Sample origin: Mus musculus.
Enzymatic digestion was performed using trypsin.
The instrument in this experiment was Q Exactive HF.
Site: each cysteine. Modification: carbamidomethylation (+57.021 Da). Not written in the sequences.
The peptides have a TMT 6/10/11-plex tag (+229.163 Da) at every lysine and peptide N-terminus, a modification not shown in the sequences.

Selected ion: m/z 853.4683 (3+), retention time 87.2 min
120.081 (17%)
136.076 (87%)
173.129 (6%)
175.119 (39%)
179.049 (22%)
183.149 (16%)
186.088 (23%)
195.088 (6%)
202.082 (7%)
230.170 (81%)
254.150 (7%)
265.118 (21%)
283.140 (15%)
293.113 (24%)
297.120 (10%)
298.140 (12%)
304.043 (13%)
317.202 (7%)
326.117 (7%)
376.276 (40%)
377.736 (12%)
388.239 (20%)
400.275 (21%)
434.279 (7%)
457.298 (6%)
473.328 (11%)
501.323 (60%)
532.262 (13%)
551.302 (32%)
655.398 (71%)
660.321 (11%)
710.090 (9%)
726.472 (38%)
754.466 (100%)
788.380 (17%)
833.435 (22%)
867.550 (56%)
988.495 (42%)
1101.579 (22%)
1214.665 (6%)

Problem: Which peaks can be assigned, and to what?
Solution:
  754.466 b6+
  136.076 Imm-Y
  230.170 whole tag
  655.398 b5+
  501.323 b3+
  867.550 b7+
  988.495 y8+
  175.119 y1+
  726.472 a6+
  293.113 int. YE
  186.088 int. GQ
  1101.579 y9+
  400.275 b2+
  265.118 int. YE-CO
  788.380 y6+
  532.262 y4+
  473.328 a3+
  660.321 y5+
  254.150 int. PGV
  1214.665 y10+
  195.088 int. GH

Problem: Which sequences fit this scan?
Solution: GLTPGVIYEGQLISIQQYGHR
P(correct): 99%
Alternative assignments: -

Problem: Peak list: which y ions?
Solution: y1, y4, y5, y6, y8, y9 and y10.

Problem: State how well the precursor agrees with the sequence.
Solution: The calculated m/z equals 853.4691; accordingly, the error equals -1.0 ppm.

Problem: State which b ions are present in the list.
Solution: b2, b3, b5, b6 and b7.